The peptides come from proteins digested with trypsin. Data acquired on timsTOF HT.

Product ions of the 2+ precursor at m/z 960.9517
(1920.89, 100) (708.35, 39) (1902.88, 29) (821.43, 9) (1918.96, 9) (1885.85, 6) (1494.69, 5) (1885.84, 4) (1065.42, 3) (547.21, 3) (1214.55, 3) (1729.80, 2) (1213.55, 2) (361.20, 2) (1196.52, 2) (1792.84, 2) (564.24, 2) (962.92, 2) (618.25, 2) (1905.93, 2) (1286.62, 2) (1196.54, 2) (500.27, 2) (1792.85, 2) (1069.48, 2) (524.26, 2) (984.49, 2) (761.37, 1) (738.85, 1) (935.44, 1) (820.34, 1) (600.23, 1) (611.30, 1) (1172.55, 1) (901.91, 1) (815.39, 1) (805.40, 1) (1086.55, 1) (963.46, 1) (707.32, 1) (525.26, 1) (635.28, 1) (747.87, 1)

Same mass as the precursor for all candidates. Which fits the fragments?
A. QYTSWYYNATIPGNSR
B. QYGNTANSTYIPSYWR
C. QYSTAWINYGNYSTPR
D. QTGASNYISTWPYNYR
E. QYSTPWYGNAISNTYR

The answer is B.

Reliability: 0.99
Explained peaks: y2 = 361.20 | y3 = 524.26 | b5-NH3 = 547.21 | b5 = 564.24 | y4 = 611.30 | b6-NH3 = 618.25 | b6 = 635.28 | y5 = 708.35 | y14^2+ = 815.39 | y6 = 821.43 | y7 = 984.49 | b11-NH3 = 1196.52 | b11 = 1213.55 | b11 isotope = 1214.55 | y10 = 1286.62 | y15 = 1792.84 | prec = 1920.89